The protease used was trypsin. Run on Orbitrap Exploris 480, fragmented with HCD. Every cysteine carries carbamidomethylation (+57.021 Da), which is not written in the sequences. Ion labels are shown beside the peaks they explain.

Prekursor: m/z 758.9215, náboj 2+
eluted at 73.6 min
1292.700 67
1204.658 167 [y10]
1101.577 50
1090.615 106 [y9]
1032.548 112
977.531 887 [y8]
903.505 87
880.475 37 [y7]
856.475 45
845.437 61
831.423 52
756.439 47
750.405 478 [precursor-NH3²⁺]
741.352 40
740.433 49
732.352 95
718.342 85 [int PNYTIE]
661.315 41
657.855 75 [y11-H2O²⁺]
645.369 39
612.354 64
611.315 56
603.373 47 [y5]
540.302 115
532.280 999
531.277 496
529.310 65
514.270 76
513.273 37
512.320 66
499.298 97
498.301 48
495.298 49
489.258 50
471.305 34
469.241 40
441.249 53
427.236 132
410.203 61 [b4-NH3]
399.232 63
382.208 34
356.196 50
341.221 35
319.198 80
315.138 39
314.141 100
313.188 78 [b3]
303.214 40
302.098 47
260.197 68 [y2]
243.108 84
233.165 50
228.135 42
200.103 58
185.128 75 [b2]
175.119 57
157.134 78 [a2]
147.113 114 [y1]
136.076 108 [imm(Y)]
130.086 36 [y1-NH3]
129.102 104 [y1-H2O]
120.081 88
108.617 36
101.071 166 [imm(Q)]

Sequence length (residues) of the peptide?
13 amino acid residues.

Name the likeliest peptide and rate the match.
IAQNLPNYTIEIK, very strong, 99%

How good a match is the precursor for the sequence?
The theoretical value, m/z 758.9221, yields a relative error of -0.8 ppm.

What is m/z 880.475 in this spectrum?
Ion y7 is the peak at m/z 880.475: the last 7 residues (NYTIEIK), charge 1+.

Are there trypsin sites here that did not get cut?
Missed cleavages: none.

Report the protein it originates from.
DUF4988 domain-containing protein (DWX27_08200, A0A412P9Z9, Bacteroides intestinalis), residues 84 to 96; it is shared, with other genes numbering 3.